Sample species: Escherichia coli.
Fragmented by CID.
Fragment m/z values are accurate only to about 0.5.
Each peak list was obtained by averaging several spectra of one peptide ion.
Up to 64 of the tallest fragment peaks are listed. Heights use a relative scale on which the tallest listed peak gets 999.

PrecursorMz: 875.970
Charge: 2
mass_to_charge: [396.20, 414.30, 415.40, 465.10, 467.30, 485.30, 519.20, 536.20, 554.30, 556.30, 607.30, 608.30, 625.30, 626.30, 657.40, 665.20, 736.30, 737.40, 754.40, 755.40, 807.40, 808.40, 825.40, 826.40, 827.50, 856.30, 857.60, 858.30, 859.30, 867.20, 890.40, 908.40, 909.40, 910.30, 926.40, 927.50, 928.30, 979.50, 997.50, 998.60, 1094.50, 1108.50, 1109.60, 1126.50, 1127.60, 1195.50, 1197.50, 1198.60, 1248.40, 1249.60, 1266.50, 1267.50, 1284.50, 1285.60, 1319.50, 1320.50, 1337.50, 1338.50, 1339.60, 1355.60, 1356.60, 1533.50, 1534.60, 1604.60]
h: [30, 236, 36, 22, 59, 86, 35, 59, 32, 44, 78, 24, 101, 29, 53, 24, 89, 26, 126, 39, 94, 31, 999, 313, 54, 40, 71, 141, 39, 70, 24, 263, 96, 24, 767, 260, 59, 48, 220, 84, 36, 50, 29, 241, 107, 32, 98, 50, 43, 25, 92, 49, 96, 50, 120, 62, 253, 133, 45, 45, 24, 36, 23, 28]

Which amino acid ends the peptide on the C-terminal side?
Lysine, i.e. K.

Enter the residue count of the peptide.
Number of residues: 20.

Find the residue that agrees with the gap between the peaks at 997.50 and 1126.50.
The gap equals 129.00 and corresponds to glutamate (E), which has a residue mass of 129.04.

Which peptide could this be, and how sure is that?
GPVAAASAEATPATAAPVAK
Estimated probability: 0.99

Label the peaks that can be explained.
414.30 y4 | 415.40 y4 iso1 | 485.30 y5 | 536.20 b7-18 | 554.30 b7 | 556.30 y6 | 607.30 b8-18 | 608.30 b8-18 iso1 | 625.30 b8 | 626.30 b8 iso1 | 657.40 y7 | 736.30 b9-18 | 737.40 b9-18 iso1 | 754.40 b9 | 755.40 b9 iso1 | 807.40 b10-18 or y9-18 | 825.40 y9 or b10 | 908.40 b11-18 or y10-18 | 926.40 y10 or b11 | 979.50 y11-18 | 997.50 y11 | 998.60 y11 iso1 | 1094.50 b13 | 1108.50 y12-18 | 1126.50 y12 | 1127.60 y12 iso1 | 1195.50 b14 | 1197.50 y13 | 1198.60 y13 iso1 | 1266.50 b15 | 1284.50 y14 | 1285.60 y14 iso1 | 1319.50 b16-18 | 1320.50 b16-18 iso1 | 1337.50 b16 | 1338.50 b16 iso1 | 1355.60 y15 | 1356.60 y15 iso1 | 1604.60 b19

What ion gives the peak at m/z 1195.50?
The ion at m/z 1195.50 is b14, corresponding to the first 14 residues (GPVAAASAEATPAT), charge 1+.

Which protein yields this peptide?
PTS system N-acetylglucosamine-specific EIICBA component (nagE, P09323), residues 469 to 488.

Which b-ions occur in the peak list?
b7, b8, b9, b13, b14, b15, b16 and b19.